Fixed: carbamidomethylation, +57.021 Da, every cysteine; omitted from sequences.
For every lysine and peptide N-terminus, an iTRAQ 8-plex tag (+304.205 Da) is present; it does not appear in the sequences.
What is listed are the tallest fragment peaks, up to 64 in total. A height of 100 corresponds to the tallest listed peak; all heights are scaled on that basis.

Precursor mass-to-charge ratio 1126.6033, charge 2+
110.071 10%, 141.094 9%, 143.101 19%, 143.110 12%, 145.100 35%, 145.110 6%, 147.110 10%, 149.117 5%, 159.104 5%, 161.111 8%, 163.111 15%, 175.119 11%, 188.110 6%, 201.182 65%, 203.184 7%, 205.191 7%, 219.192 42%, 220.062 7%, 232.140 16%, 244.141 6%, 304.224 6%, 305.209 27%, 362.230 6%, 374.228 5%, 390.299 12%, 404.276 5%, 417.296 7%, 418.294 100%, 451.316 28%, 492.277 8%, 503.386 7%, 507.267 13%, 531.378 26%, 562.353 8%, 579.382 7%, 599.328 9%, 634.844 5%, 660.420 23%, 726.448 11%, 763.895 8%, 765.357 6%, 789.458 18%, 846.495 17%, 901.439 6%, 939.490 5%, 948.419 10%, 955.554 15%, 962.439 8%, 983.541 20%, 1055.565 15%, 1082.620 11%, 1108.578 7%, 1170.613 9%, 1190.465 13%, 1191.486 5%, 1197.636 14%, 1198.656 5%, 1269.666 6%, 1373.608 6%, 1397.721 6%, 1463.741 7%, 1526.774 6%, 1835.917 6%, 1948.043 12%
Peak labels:
mz,ion
451.32,y1 +K
579.38,y2 +Q
726.45,y3 +F
1055.57,y6 +AEE
1170.61,y7 +D
1269.67,y8 +V
1463.74,y10 +GH
418.29,b1 +L
531.38,b2 +I
660.42,b3 +E
789.46,b4 +E
846.50,b5 +G
983.54,b6 +H
1082.62,b7 +V
1197.64,b8 +D
599.33,b8++
634.84,b9++ +A
1397.72,b10 +E
1526.77,b11 +E
763.90,b11++
901.44,b13++ +FQ
562.35,y2-NH3
390.30,a1
503.39,a2
955.55,a6
110.07,immonium H
Possible sequences:
1. LIEEGHVDAEEFQK - very high
Mods: only the fixed ones; Explained intensity: 47%; Cleavages seen: 13 of 13; Protein match: Spectrin beta chain (C7M84_024728, A0A423U089); Precursor neutral mass: 2251.192 Da; Stretches of unproven order: none

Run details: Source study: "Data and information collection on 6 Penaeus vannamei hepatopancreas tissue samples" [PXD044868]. The origin of the sample is Penaeus vannamei. Experimental condition: material: hepatopancreas; treatment: white spot syndrome virus infection; time: 12 h post infection. The proteins had been digested by trypsin. Instrument for these spectra: Q Exactive HF.